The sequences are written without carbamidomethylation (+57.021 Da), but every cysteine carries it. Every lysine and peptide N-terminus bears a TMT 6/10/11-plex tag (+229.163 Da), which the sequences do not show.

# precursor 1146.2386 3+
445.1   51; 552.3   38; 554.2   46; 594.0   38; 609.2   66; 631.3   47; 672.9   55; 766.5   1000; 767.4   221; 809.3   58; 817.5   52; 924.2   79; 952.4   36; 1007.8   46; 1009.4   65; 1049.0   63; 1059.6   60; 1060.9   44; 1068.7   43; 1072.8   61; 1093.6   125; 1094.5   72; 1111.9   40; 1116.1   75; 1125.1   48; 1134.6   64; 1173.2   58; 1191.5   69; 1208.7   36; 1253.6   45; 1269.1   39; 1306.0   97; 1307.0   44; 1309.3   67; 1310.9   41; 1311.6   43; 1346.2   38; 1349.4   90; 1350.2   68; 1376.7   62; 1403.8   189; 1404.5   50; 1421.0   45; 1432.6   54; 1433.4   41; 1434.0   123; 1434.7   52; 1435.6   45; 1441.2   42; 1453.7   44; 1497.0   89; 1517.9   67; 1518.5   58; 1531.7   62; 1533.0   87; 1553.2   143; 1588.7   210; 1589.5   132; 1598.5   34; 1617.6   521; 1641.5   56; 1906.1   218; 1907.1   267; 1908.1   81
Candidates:
  GALSCNIRDEADPAFGLLVDYLADADNGVR	0.90
Explained intensity: 41%; Bonds covered: 9 of 29; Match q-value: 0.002; Protein match: 26S proteasome non-ATPase regulatory subunit 2 (PAPYR_8540, A0ABQ8UAF9); Position in protein: 243-272; Specificity: one end was not made by the enzyme; Order not shown by the fragments: G1-D12, P13-F15, L17-V19, Y21-L22, A25-D26, N27-R30
Assigned peaks: 445.1 y4, 631.3 y6, 766.5 b12++, 817.5 y8, 924.2 b15++, 952.4 b16++, 1093.6 y10, 1094.5 y10 isotope, 1191.5 y11-NH3, 1208.7 y11, 1310.9 b22++, 1346.2 b23++, 1403.8 b24++, 1497.0 b26++, 1531.7 b12, 1906.1 y18, 1907.1 y18 isotope

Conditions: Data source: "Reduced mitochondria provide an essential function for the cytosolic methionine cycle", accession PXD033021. The sample is from Paratrimastix pyriformis. The sample: material: cells; tmt channels: differential centrifugation subcellular fractions (LOPIT). Digested with trypsin. The instrument was Orbitrap Fusion, and the fragmentation method was CID. Low-resolution MS/MS; allow 0.5 m/z on fragment masses.